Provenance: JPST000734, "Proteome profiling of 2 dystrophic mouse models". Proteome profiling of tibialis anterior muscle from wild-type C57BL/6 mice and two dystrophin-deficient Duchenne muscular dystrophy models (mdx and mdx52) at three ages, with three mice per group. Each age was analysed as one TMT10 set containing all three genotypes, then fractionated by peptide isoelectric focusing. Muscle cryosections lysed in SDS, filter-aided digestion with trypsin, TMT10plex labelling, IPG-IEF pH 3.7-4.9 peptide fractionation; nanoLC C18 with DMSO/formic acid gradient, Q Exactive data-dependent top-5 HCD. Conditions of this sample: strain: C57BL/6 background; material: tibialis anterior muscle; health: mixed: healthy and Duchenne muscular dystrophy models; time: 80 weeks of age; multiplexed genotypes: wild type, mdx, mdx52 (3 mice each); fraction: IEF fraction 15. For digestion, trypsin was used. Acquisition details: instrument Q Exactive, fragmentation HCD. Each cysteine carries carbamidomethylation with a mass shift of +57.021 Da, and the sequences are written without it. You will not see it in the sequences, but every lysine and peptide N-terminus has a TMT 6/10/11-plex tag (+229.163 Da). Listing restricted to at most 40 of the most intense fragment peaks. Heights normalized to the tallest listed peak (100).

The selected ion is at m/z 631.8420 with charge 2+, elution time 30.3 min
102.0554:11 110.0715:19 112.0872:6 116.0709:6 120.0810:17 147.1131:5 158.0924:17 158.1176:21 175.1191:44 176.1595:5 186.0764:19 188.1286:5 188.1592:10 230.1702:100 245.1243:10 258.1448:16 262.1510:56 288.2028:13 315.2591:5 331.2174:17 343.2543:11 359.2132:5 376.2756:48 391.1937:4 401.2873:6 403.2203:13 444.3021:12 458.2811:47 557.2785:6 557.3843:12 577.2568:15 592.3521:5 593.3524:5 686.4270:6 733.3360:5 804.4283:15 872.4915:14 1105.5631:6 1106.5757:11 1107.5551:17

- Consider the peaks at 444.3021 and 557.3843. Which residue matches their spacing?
  The gap is 113.0822, which matches leucine or isoleucine (L/I), residue mass 113.0841.

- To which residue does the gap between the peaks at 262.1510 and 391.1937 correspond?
  Measured gap 129.0427 versus residue mass 129.0426: a match to glutamate (E).

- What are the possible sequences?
  TLLEGEESR
Reliability: 0.99

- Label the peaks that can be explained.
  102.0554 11 imm. E
110.0715 19 none
112.0872 6 imm. R-NH3
116.0709 6 none
120.0810 17 none
147.1131 5 none
158.0924 17 y1-NH3
158.1176 21 none
175.1191 44 y1
176.1595 5 none
186.0764 19 none
188.1286 5 none
188.1592 10 none
230.1702 100 intact tag
245.1243 10 y2-NH3
258.1448 16 none
262.1510 56 y2
288.2028 13 none
315.2591 5 none
331.2174 17 b1
343.2543 11 none
359.2132 5 none
376.2756 48 none
391.1937 4 y3
401.2873 6 none
403.2203 13 none
444.3021 12 b2
458.2811 47 none
557.2785 6 none
557.3843 12 b3
577.2568 15 y5
592.3521 5 none
593.3524 5 none
686.4270 6 b4
733.3360 5 none
804.4283 15 none
872.4915 14 b6
1105.5631 6 none
1106.5757 11 none
1107.5551 17 none